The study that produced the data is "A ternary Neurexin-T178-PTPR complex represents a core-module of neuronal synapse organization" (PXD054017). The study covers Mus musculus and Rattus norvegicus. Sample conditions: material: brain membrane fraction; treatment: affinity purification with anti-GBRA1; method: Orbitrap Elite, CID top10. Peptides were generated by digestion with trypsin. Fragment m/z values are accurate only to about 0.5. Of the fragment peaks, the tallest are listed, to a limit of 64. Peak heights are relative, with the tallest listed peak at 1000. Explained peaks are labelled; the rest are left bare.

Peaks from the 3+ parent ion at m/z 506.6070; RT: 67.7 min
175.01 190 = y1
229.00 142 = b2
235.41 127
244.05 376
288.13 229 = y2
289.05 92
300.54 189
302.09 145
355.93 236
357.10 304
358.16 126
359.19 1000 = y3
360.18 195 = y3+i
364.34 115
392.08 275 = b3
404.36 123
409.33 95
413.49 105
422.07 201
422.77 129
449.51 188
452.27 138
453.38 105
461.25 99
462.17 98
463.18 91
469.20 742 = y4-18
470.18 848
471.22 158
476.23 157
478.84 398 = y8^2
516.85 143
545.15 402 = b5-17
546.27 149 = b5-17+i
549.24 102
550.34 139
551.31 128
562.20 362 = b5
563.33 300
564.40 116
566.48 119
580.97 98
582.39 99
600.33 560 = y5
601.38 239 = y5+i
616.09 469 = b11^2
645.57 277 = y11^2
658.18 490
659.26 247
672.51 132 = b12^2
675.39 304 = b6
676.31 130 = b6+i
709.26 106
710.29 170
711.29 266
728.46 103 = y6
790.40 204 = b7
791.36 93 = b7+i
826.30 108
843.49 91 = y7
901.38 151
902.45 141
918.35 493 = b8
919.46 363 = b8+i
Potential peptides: {"[+57.0215]-GNYGLLDQIQALR": 0.75}